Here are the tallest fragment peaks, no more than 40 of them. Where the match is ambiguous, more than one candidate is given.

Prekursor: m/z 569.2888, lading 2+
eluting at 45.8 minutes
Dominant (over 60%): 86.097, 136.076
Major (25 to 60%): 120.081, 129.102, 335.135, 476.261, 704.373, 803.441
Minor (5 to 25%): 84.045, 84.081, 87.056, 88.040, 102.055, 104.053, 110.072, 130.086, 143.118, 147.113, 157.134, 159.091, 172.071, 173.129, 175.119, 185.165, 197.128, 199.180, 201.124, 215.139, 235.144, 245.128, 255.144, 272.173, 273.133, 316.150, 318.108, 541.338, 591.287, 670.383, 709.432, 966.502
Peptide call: NGYVLDGFPR (confident, 99%)
Modifications: none | Elemental formula: C52H76N14O15 | Precursor mass error: +1.4 ppm | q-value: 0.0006
Assigned peaks: imm. L/I 86.097, a1 87.056, imm. D 88.040, imm. F 120.081, imm. Y 136.076, b2 172.071, y1 175.119, internal-FP 245.128, y2-NH3 255.144, y2 272.173, b3-NH3 318.108, b3 335.135, y4 476.261, y5 591.287, y6 704.373, y7 803.441, y8 966.502

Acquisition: The enzyme used for digestion was trypsin.